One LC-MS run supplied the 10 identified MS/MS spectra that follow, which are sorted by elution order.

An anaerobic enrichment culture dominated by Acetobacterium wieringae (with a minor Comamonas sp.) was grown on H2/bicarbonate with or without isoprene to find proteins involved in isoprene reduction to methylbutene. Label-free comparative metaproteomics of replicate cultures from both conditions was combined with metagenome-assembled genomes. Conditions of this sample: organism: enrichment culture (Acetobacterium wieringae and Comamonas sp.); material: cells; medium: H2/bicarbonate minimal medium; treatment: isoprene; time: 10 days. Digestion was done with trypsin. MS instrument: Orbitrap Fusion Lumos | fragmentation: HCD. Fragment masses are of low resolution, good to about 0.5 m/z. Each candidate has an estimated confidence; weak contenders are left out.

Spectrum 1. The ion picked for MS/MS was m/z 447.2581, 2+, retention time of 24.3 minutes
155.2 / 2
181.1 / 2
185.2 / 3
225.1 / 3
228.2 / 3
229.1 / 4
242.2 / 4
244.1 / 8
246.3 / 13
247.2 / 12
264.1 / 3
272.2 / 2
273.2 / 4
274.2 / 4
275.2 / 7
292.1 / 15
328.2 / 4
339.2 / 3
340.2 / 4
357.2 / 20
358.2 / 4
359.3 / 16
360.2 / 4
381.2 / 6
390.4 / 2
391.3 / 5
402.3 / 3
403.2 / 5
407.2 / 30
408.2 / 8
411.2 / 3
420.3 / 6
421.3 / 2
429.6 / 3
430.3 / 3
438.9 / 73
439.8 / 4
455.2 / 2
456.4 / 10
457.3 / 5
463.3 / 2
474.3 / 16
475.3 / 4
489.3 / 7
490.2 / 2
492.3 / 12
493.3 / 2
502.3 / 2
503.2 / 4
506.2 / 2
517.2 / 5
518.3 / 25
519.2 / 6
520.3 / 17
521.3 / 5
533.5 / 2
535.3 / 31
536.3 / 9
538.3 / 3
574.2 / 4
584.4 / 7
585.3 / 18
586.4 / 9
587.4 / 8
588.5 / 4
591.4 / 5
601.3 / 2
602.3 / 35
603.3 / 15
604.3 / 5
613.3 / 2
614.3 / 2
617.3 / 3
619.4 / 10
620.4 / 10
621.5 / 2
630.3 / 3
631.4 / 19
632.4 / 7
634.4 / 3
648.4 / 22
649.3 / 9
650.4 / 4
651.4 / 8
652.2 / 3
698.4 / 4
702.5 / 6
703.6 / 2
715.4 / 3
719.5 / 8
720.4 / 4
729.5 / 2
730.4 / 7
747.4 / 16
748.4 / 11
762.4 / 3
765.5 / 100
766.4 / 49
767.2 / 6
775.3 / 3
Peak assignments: 228.2 = y2-H2O, 246.3 = y2, 274.2 = b2-H2O, 275.2 = b2-NH3, 292.1 = b2, 359.3 = y3, 360.2 = y3 iso1, 403.2 = b3-NH3, 420.3 = b3, 421.3 = b3 iso1, 456.4 = y4-H2O, 474.3 = y4, 475.3 = y4 iso1, 517.2 = b4-H2O, 518.3 = b4-NH3, 519.2 = b4-NH3 iso1, 535.3 = b4, 536.3 = b4 iso1, 584.4 = y5-H2O, 585.3 = y5-NH3, 586.4 = y5-NH3 iso1, 602.3 = y5, 603.3 = y5 iso1, 620.4 = a5, 631.4 = b5-NH3, 632.4 = b5-NH3 iso1, 648.4 = b5, 649.3 = b5 iso1, 730.4 = b6-NH3, 747.4 = b6, 765.5 = y6, 766.4 = y6 iso1
Call: KYQDLVK (confidence 99%)
Modified residues: none
Measured neutral mass: 892.502 Da

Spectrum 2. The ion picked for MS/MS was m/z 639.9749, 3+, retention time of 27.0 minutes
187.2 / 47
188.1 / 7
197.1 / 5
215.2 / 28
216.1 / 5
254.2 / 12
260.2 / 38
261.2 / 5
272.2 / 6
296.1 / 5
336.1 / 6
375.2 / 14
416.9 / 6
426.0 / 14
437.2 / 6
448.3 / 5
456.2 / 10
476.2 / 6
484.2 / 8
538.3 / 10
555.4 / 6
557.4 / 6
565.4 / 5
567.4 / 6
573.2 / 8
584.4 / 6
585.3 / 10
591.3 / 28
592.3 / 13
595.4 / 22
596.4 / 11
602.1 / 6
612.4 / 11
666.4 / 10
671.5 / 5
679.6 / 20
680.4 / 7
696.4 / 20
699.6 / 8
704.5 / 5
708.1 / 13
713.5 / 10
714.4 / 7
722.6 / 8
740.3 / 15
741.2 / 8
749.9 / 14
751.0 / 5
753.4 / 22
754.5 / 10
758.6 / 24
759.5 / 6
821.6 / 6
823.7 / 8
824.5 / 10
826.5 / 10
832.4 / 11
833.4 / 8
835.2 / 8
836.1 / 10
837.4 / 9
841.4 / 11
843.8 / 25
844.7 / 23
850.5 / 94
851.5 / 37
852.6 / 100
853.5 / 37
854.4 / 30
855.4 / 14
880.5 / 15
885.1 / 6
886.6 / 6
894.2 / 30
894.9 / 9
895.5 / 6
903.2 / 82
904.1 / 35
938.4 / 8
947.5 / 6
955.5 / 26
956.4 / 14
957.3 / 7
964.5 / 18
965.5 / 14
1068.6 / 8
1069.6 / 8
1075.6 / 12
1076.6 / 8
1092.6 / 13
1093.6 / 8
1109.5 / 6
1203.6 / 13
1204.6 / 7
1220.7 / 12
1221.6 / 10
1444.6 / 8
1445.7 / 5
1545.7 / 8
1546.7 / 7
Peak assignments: 187.2 = a2, 197.1 = b2-H2O, 215.2 = b2, 254.2 = b3-H2O, 260.2 = y2, 272.2 = b3, 375.2 = y3, 426.0 = y8²⁺, 538.3 = y4, 595.4 = y5, 596.4 = y5 iso1, 679.6 = y12²⁺, 696.4 = y6, 708.1 = y13²⁺, 753.4 = y7, 754.5 = y7 iso1, 758.6 = y14²⁺, 826.5 = b8, 832.4 = y8-H2O, 850.5 = y8, 851.5 = y8 iso1, 852.6 = y16²⁺, 886.6 = b17²⁺, 894.2 = y17-H2O²⁺, 903.2 = y17²⁺, 947.5 = y9-NH3, 964.5 = y9, 965.5 = y9 iso1, 1068.6 = b10, 1075.6 = y10-NH3, 1076.6 = y10-NH3 iso1, 1092.6 = y10, 1093.6 = y10 iso1, 1203.6 = y11-NH3, 1220.7 = y11, 1221.6 = y11 iso1
Call: ITGMTGHQQNPGTGYDLK (confidence 99%)
Modified residues: none
Measured neutral mass: 1916.903 Da

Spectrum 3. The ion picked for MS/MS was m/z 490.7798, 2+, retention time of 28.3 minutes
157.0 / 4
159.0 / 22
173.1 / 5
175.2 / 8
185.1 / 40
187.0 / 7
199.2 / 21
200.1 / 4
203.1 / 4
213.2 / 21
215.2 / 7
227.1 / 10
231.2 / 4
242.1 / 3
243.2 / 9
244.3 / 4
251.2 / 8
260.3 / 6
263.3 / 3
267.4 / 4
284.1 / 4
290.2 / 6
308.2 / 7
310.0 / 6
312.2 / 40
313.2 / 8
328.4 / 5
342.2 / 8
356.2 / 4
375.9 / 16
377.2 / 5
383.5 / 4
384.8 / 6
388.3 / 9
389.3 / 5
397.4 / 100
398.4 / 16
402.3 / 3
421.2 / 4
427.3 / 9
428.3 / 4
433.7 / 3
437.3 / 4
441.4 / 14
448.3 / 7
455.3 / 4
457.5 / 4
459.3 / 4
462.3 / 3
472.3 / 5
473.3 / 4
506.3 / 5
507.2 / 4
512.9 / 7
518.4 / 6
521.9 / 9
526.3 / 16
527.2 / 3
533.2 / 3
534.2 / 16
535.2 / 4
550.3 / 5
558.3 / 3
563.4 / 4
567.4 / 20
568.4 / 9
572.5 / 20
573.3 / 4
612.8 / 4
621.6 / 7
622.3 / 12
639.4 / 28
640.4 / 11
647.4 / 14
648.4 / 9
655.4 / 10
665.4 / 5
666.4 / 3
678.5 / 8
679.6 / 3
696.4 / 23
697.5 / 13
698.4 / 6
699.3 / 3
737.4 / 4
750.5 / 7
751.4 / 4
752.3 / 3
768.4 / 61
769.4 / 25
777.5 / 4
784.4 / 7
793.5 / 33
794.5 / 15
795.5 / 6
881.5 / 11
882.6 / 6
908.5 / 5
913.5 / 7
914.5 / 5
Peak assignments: 175.2 = y1, 185.1 = a2, 213.2 = b2, 312.2 = y2, 342.2 = b3, 427.3 = y3, 437.3 = b4-H2O, 441.4 = y7²⁺, 455.3 = b4, 526.3 = y4, 527.2 = y4 iso1, 639.4 = y5, 640.4 = y5 iso1, 750.5 = y6-H2O, 768.4 = y6, 769.4 = y6 iso1, 881.5 = y7, 882.6 = y7 iso1
Call: VLELVDHR (confidence 99%)
Modified residues: none
Measured neutral mass: 979.545 Da

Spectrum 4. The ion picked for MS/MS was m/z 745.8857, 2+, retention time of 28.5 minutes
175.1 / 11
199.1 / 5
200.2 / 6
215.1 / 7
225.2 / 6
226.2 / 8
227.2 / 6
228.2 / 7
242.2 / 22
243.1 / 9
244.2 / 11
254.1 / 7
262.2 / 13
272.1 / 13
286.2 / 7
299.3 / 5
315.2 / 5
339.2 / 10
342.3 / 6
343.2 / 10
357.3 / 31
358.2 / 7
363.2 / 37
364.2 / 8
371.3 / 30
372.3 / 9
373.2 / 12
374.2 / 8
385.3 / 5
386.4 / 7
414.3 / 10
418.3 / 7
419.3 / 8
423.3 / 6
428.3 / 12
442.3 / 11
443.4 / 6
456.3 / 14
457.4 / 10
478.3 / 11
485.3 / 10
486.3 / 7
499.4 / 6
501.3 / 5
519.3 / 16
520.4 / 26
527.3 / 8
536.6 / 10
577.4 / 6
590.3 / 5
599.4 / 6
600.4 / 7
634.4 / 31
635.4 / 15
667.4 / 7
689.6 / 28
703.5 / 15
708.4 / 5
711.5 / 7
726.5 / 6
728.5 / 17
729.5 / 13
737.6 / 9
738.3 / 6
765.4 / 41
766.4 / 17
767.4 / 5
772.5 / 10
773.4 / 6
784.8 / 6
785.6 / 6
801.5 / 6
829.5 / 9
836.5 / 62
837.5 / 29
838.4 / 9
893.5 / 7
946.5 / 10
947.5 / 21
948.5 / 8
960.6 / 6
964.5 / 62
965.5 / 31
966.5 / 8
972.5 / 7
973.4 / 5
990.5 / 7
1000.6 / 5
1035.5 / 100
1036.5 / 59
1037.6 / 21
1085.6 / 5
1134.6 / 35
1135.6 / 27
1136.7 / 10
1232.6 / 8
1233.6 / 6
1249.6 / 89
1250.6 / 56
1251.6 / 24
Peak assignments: 175.1 = y1, 225.2 = b2-NH3, 242.2 = b2, 244.2 = y2-H2O, 262.2 = y2, 339.2 = b3-H2O, 357.3 = b3, 358.2 = b3 iso1, 363.2 = y3, 364.2 = y3 iso1, 428.3 = a4, 456.3 = b4, 478.3 = y4, 499.4 = a5, 527.3 = b5, 577.4 = y5, 634.4 = y6, 635.4 = y6 iso1, 689.6 = y13²⁺, 708.4 = b7-H2O, 726.5 = b7, 765.4 = y7, 766.4 = y7 iso1, 829.5 = a8, 836.5 = y8, 837.5 = y8 iso1, 964.5 = y9, 965.5 = y9 iso1, 1035.5 = y10, 1036.5 = y10 iso1, 1134.6 = y11, 1135.6 = y11 iso1, 1232.6 = y12-NH3, 1233.6 = y12-NH3 iso1, 1249.6 = y12, 1250.6 = y12 iso1
Call: LKDVAQAMGVDTSR (confidence 99%)
Modified residues: none
Measured neutral mass: 1489.757 Da

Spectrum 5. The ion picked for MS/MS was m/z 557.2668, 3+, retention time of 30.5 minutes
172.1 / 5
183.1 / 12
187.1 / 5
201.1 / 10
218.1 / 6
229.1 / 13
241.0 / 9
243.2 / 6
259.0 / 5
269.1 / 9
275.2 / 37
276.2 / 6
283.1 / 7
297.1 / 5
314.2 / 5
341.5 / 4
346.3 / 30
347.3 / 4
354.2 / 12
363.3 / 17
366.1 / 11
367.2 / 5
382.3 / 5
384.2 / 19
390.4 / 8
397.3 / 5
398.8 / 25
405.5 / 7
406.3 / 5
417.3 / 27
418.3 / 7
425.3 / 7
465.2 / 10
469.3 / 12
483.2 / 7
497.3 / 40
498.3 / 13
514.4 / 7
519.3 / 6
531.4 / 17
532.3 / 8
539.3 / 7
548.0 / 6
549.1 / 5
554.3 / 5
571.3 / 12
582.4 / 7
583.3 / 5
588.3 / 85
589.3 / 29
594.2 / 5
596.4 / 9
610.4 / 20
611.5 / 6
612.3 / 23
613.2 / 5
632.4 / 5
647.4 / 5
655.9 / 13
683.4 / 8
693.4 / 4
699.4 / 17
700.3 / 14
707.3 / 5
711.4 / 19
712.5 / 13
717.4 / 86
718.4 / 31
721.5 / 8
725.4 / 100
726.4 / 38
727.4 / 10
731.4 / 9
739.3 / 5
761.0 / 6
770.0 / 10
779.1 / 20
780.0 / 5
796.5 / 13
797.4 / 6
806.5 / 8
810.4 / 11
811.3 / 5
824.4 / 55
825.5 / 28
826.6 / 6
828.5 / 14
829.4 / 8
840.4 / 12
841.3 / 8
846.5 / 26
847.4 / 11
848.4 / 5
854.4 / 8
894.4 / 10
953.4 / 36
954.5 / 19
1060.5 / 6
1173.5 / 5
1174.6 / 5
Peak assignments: 218.1 = y2, 229.1 = b2, 275.2 = y3, 346.3 = y4, 363.3 = b6²⁺, 417.3 = y5, 418.3 = y5 iso1, 469.3 = a4, 497.3 = b4, 498.3 = b4 iso1, 531.4 = y6, 571.3 = y7-NH3, 582.4 = a5, 588.3 = y7, 589.3 = y7 iso1, 610.4 = b5, 611.5 = b5 iso1, 655.9 = y13²⁺, 699.4 = y8-H2O, 707.3 = b6-H2O, 717.4 = y8, 718.4 = y8 iso1, 721.5 = y14²⁺, 725.4 = b6, 726.4 = b6 iso1, 770.0 = y15-H2O²⁺, 779.1 = y15²⁺, 796.5 = a7, 806.5 = b7-H2O, 824.4 = b7, 825.5 = b7 iso1, 828.5 = y9-H2O, 829.4 = y9-H2O iso1, 846.5 = y9, 847.4 = y9 iso1, 953.4 = b8, 954.5 = b8 iso1, 1060.5 = y11
Call: LDMHLDVEEGNAAGAK (confidence 99%)
Modified residues: none
Measured neutral mass: 1668.779 Da

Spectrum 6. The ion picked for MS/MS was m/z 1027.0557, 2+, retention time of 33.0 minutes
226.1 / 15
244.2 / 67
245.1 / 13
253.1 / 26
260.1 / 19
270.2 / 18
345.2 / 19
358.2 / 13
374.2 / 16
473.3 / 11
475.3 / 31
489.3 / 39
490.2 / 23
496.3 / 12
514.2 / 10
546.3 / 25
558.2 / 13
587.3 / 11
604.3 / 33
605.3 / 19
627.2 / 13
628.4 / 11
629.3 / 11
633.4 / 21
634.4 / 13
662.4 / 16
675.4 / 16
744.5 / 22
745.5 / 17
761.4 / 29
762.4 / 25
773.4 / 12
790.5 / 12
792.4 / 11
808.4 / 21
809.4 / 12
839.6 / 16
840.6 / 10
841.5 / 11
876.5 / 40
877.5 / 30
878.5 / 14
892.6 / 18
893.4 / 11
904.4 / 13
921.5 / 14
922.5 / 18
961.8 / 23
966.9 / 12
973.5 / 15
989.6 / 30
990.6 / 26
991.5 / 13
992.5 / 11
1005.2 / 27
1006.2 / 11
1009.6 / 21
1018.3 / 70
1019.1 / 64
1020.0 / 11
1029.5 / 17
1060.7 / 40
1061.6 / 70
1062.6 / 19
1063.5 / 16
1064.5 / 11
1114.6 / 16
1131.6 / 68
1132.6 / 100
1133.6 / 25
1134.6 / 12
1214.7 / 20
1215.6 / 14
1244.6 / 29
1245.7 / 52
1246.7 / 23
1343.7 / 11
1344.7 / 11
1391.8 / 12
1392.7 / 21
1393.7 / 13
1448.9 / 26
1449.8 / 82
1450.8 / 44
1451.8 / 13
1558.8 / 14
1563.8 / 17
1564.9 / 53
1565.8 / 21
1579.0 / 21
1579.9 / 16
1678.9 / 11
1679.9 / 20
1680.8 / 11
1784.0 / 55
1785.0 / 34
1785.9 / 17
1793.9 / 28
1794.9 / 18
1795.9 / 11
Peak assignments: 253.1 = b2-NH3, 270.2 = b2, 475.3 = y4, 496.3 = b4, 587.3 = y5-NH3, 604.3 = y5, 675.4 = y6, 839.6 = b7, 840.6 = b7 iso1, 892.6 = y16²⁺, 973.5 = y9, 1018.3 = p-H2O²⁺, 1214.7 = y11, 1215.6 = y11 iso1, 1343.7 = y12, 1344.7 = y12 iso1, 1449.8 = b13, 1450.8 = b13 iso1, 1579.0 = b14, 1579.9 = b14 iso1, 1784.0 = y16, 1785.0 = y16 iso1
Call: IRPETLELQAQVAESVNR (confidence 90%)
Modified residues: none
Measured neutral mass: 2052.097 Da

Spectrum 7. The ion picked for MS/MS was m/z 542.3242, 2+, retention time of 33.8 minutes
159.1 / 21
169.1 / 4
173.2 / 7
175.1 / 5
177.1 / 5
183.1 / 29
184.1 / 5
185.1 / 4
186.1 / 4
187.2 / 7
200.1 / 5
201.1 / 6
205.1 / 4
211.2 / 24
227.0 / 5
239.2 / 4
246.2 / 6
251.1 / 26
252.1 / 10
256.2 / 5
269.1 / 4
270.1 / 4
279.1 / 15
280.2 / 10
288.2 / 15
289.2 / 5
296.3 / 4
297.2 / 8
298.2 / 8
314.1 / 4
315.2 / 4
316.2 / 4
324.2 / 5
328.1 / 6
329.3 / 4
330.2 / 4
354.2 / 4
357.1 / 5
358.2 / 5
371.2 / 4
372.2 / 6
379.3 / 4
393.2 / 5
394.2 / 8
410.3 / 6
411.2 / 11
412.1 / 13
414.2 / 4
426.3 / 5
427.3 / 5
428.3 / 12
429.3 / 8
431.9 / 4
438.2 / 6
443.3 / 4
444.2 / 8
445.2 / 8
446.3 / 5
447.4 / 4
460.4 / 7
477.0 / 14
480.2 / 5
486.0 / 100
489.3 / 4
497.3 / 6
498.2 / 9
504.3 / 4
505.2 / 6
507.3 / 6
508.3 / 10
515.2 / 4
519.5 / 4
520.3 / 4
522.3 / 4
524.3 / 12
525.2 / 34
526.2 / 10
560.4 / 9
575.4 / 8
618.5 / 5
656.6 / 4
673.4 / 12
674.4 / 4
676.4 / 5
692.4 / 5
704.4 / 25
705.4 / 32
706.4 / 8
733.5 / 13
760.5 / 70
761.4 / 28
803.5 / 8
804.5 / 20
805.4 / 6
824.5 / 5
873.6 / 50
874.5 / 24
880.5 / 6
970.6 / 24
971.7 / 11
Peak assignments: 183.1 = a2, 211.2 = b2, 246.2 = y2, 296.3 = a3, 324.2 = b3, 393.2 = b4-H2O, 411.2 = b4, 428.3 = y4-NH3 or y8-H2O²⁺, 445.2 = y4, 486.0 = y9²⁺, 524.3 = b5, 560.4 = y5, 673.4 = y6, 674.4 = y6 iso1, 760.5 = y7, 761.4 = y7 iso1, 873.6 = y8, 874.5 = y8 iso1, 970.6 = y9, 971.7 = y9 iso1
Call: LPLSLDQAVK (confidence 99%)
Modified residues: none
Measured neutral mass: 1082.634 Da

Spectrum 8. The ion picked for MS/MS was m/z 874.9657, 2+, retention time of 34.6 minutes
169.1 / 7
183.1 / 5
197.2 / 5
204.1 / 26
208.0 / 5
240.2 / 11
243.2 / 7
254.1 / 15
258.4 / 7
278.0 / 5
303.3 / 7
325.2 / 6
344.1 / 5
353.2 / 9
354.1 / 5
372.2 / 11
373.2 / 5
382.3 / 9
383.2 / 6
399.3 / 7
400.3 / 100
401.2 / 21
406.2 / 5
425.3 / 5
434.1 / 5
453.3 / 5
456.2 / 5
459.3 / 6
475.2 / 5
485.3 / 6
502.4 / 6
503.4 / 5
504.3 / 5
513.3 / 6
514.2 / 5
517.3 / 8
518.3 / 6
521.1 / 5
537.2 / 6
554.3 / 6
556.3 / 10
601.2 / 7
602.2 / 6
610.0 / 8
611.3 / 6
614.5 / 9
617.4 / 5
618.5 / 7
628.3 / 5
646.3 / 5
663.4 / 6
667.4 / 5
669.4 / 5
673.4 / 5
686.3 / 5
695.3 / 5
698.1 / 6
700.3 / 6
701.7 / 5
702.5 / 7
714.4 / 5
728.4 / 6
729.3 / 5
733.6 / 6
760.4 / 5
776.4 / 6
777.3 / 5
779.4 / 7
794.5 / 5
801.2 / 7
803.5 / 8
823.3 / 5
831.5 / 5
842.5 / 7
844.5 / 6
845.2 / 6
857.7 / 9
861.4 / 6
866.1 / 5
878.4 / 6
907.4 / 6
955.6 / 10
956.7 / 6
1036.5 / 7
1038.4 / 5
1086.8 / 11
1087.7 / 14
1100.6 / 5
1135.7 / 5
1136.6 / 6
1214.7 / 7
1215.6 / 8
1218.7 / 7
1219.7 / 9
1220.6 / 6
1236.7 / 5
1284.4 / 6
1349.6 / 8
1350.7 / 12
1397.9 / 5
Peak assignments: 204.1 = y2, 240.2 = b2-H2O, 303.3 = y3, 344.1 = a3, 372.2 = b3, 382.3 = y4-H2O, 400.3 = y4, 401.2 = y4 iso1, 513.3 = y5, 517.3 = b4-H2O, 614.5 = y6, 646.3 = b5-NH3, 663.4 = b5, 776.4 = b6-H2O, 842.5 = y8, 907.4 = b7, 955.6 = y9, 956.7 = y9 iso1, 1036.5 = b8, 1086.8 = y10, 1214.7 = y11, 1218.7 = b10-H2O, 1219.7 = b10-NH3, 1220.6 = b10-NH3 iso1, 1236.7 = b10, 1349.6 = b11
Call: EKNYQMLEVTIPVGK (confidence 99%)
Modified residues: none
Measured neutral mass: 1747.917 Da

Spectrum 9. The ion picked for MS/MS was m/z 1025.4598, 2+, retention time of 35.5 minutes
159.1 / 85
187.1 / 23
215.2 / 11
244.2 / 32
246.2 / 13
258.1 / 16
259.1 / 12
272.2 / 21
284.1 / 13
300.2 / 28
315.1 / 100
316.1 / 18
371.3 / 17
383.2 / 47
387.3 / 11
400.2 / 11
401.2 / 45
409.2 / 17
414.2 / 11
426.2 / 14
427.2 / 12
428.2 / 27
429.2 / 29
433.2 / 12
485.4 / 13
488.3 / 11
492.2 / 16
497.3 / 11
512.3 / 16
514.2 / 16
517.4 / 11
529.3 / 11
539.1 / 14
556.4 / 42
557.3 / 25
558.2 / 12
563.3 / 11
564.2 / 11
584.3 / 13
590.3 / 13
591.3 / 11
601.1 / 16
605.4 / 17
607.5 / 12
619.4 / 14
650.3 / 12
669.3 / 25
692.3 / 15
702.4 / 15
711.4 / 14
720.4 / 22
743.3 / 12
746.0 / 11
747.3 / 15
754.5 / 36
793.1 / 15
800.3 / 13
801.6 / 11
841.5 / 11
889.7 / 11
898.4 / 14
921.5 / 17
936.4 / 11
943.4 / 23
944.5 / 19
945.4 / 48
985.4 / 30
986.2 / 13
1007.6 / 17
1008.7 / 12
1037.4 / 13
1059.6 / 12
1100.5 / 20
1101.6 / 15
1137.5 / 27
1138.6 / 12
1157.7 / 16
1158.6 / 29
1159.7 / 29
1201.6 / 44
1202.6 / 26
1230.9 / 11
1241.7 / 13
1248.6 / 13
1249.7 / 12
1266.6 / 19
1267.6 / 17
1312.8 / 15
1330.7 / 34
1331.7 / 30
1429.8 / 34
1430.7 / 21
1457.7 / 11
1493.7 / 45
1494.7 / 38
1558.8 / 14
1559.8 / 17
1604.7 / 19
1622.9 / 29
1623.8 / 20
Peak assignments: 159.1 = imm(W), 246.2 = y2, 315.1 = b3, 400.2 = a4, 409.2 = y3, 428.2 = b4, 529.3 = a5, 556.4 = y4, 669.3 = y5, 692.3 = a6, 702.4 = b6-H2O, 720.4 = b6, 898.4 = y7, 985.4 = y8, 986.2 = y8 iso1, 1100.5 = y9, 1101.6 = y9 iso1, 1201.6 = y10, 1202.6 = y10 iso1, 1248.6 = b11-H2O, 1249.7 = b11-H2O iso1, 1266.6 = b11, 1267.6 = b11 iso1, 1330.7 = y11, 1331.7 = y11 iso1, 1493.7 = y12, 1604.7 = y13-H2O, 1622.9 = y13
Call: GAWLEYETDSNDIM[+15.9949]YVK (confidence 99%)
Modified residues: oxidation on M14
Measured neutral mass: 2048.905 Da

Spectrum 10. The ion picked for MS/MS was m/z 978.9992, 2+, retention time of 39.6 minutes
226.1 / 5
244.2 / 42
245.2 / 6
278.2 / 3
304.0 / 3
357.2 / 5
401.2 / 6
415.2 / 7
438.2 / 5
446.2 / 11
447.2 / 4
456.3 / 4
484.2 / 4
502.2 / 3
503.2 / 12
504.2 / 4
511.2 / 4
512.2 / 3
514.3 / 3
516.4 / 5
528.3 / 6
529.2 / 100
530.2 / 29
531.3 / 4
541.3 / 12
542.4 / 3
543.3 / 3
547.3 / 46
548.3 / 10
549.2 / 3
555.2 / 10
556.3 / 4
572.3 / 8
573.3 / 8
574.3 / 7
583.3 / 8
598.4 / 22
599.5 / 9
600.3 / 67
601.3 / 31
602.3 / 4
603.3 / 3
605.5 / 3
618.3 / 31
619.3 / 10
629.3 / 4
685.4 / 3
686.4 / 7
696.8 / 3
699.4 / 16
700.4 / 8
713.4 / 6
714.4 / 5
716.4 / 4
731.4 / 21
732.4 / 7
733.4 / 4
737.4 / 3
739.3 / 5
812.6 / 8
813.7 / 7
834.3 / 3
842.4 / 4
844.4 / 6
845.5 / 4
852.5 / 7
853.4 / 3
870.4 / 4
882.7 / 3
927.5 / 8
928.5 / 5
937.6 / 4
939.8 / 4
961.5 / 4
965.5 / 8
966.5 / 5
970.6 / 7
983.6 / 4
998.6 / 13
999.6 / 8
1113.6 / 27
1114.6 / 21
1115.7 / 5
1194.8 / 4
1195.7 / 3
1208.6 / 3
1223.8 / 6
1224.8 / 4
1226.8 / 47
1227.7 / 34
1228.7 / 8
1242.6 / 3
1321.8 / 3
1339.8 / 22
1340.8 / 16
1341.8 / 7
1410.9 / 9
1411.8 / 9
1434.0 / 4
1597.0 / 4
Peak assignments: 226.1 = y2-H2O, 244.2 = y2, 357.2 = y3, 446.2 = b4, 447.2 = b4 iso1, 529.2 = b5-H2O, 541.3 = y5, 542.4 = y5 iso1, 547.3 = b5, 548.3 = b5 iso1, 598.4 = y6, 599.5 = y6 iso1, 600.3 = b6-H2O, 601.3 = b6-H2O iso1, 618.3 = b6, 619.3 = b6 iso1, 699.4 = y7, 700.4 = y7 iso1, 713.4 = b7-H2O, 731.4 = b7, 732.4 = b7 iso1, 812.6 = y8, 844.4 = b8, 845.5 = b8 iso1, 927.5 = y9, 928.5 = y9 iso1, 998.6 = y10, 999.6 = y10 iso1, 1113.6 = y11, 1114.6 = y11 iso1, 1226.8 = y12, 1227.7 = y12 iso1, 1321.8 = y13-H2O, 1339.8 = y13, 1340.8 = y13 iso1, 1410.9 = y14, 1411.8 = y14 iso1
Call: [-17.0265]-QGYNTAILDADITGPSIPK (confidence 99%)
Modified residues: cyclisation to pyroglutamate on the N-terminus
Measured neutral mass: 1955.984 Da